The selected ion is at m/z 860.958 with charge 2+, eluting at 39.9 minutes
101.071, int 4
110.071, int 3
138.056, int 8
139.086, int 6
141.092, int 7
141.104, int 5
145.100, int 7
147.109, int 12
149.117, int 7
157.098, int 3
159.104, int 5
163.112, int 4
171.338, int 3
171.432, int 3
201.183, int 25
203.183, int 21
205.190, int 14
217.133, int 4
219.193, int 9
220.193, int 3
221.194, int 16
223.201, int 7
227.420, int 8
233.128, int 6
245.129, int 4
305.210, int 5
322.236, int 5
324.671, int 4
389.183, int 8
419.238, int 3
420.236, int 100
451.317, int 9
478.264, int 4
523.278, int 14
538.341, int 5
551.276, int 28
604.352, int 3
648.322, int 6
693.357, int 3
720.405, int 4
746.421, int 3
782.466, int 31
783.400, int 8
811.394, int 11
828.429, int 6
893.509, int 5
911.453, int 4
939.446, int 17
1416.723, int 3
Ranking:
* [+304.2054]-DMPYQPFSK[+304.2054]: near certain
PTMs: an iTRAQ 8-plex tag on the N-terminus and an iTRAQ 8-plex tag on K9 | Calculated mass: 1719.9116 Da | Backbone bonds with an ion: 7 of 8 | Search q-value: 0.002 | From protein: Eukaryotic translation initiation factor 3 subunit D (EIF3D, A0A452EBA0) | Protein positions: 27-35 | Measured neutral mass: 1719.901 Da | Order not shown by the fragments: P6-F7
Interpreted peaks: imm Q = 101.071 | tag ion = 305.210 | b(1) = 420.236 | y(1) = 451.317 | a(2) = 523.278 | y(2) = 538.341 | b(2) = 551.276 | b(3) = 648.322 | y(4) = 782.466 | a(4) = 783.400 | b(4) = 811.394 | y(5)-NH3 = 893.509 | a(5) = 911.453 | b(5) = 939.446

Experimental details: The sample comes from Capra hircus. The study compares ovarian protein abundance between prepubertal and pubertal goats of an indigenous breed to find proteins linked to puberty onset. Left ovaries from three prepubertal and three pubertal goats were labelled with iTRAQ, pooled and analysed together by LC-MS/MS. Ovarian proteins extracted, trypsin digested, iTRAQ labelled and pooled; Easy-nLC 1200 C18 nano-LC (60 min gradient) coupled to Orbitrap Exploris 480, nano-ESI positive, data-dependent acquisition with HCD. Experimental condition: strain: Anhui white goat; material: ovary; itraq mix: prepubertal and pubertal ovaries. The protease used was trypsin.